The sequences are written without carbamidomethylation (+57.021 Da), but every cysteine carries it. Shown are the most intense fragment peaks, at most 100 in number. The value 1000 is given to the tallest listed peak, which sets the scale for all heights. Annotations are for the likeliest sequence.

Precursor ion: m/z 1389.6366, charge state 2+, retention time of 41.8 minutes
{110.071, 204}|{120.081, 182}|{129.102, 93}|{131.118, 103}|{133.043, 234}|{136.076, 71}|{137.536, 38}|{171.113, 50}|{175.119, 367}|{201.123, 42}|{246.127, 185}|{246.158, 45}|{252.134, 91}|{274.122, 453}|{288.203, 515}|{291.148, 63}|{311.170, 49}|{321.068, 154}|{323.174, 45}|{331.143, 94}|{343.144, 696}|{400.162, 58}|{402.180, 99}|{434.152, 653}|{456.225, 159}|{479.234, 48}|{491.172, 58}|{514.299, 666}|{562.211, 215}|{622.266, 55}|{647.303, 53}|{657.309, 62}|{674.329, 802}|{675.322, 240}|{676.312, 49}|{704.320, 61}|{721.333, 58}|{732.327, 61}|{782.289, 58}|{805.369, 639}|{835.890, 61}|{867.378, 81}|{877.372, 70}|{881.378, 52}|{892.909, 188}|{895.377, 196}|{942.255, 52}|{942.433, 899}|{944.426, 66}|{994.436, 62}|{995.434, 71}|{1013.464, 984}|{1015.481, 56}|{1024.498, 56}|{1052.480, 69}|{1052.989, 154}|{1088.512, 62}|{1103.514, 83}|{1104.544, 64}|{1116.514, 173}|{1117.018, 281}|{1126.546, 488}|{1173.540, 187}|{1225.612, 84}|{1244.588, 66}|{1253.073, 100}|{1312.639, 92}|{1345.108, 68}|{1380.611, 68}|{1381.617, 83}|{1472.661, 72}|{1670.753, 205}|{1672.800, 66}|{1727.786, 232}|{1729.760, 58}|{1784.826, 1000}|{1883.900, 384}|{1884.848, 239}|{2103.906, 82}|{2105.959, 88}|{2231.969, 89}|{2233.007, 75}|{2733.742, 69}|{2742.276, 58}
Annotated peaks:
  175.12 y1
  288.20 y2
  514.30 y4
  674.33 y5
  805.37 y6
  942.43 y7
  1013.46 y8
  1126.55 y9
  1225.61 y10
  1312.64 y11
  1472.66 y12
  1670.75 y14
  835.89 y14^2+
  1727.79 y15
  1784.83 y16
  892.91 y16^2+
  1883.90 y17
  1052.48 y19^2+
  1116.51 y21^2+
  1253.07 y23^2+
  274.12 b2
  434.15 b3
  732.33 b7
  895.38 b8
  994.44 b9
  1052.99 b20^2+
  657.31 y5-NH3
  1015.48 y18-NH3^2+
  1244.59 y23-NH3^2+
  877.37 b8-H2O
  246.13 a2
  704.32 a7
  867.38 a8
  1380.61 p-H2O^2+
  171.11 int IG
  311.17 int VGGP
  321.07 int CC
  331.14 int CIG
  402.18 int CIGA
  491.17 int CCIG
  110.07 imm H
  133.04 imm C(cam)
  136.08 imm Y
  995.43 b9 13C
  1117.02 y21^2+ 13C
Plausible peptides:
* ICCIGAGYVGGPTCSVIAHMCPEIR 0.99
Mods: only the fixed ones | Theoretical neutral mass: 2777.2580 Da | Matched intensity: 74% | Cleavages seen: 20 of 24 | Organism: Homo sapiens | Precursor neutral mass: 2777.259 Da | Order not shown by the fragments: I1-C2, G5-A6, P12-T13, P22-E23

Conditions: The specimen is from Homo sapiens. The sample: run type: fraction series; strain: MHCC97H; material: cells; health: hepatocellular carcinoma; method: Q Exactive, data-dependent LC-MS/MS. Fragmentation used: HCD.